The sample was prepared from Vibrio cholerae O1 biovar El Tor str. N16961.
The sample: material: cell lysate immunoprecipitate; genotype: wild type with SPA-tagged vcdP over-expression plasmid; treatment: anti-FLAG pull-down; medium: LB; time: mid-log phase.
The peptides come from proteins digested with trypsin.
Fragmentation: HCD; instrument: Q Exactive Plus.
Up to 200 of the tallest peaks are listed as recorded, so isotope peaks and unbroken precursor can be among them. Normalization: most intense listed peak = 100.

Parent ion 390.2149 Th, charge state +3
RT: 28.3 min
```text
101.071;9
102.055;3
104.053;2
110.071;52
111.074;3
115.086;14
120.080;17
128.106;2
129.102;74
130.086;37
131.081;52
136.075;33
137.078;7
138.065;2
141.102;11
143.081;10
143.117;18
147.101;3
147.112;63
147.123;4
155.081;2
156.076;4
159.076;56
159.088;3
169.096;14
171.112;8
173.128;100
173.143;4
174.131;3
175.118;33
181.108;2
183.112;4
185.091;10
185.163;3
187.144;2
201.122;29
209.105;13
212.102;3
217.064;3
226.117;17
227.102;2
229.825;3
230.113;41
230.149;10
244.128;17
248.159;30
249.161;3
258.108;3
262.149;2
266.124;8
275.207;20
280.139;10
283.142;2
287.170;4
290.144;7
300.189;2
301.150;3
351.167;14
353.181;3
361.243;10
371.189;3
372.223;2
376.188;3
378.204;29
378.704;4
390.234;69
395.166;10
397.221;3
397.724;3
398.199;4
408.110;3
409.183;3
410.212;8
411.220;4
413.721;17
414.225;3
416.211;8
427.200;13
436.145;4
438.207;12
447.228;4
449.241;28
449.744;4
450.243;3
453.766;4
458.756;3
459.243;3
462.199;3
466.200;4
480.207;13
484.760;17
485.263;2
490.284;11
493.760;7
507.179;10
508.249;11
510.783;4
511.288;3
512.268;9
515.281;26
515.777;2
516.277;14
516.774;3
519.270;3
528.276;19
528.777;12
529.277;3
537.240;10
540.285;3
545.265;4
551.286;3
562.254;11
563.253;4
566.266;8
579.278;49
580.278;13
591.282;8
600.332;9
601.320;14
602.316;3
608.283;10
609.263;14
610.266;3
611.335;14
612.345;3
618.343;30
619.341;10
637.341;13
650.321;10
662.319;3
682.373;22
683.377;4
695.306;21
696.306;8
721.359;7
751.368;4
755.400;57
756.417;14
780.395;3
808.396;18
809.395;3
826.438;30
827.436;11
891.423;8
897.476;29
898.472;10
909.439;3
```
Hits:
* ISAAAHQELTK, 99%
Bond coverage: 10 of 10 | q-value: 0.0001 | Protein match: NADH dehydrogenase (VC_1890, Q9KQV8) | Position in protein: 228-238 | Protein's organism: Vibrio cholerae | Neutral mass: 1167.623 Da | Residues the ladder does not order: none
Peaks accounted for: y1 = 147.112, y2 = 248.159, y3 = 361.243, y4 = 490.284, y5 = 618.343, y6 = 755.400, y6++ = 378.204, y7 = 826.438, y7++ = 413.721, y8 = 897.476, y8++ = 449.241, y9++ = 484.760, y10++ = 528.276, b2 = 201.122, b6 = 551.286, b8 = 808.396, y1-H2O = 129.102, y1-NH3 = 130.086, y2-H2O = 230.149, y5-H2O = 600.332, y5-NH3 = 601.320, y10-H2O++ = 519.270, b2-H2O = 183.112, b7-NH3 = 662.319, a2 = 173.128, a8 = 780.395, internal AA-CO = 115.086, internal SA-CO = 131.081, internal AA = 143.081, internal SA = 159.076, internal SAA-H2O = 212.102, internal SAA = 230.113, internal QE = 258.108, internal HQ = 266.124, internal AAH = 280.139, internal SAAA = 301.150, internal QEL-H2O = 353.181, internal QEL = 371.189, internal HQE = 395.166, internal AHQE = 466.200, internal HQEL = 508.249, Q immonium = 101.071, E immonium = 102.055, H immonium = 110.071, H immonium 13C = 111.074, a2 13C = 174.131, y2 13C = 249.161, y6++ 13C = 378.704, y7++ 13C = 414.225, y8++ 13C = 449.744, y8++ 13C2 = 450.243, y9++ 13C = 485.263, y10++ 13C = 528.777, y10++ 13C2 = 529.277, y5 13C = 619.341, b8 13C = 809.395, y7 13C = 827.436, y8 13C = 898.472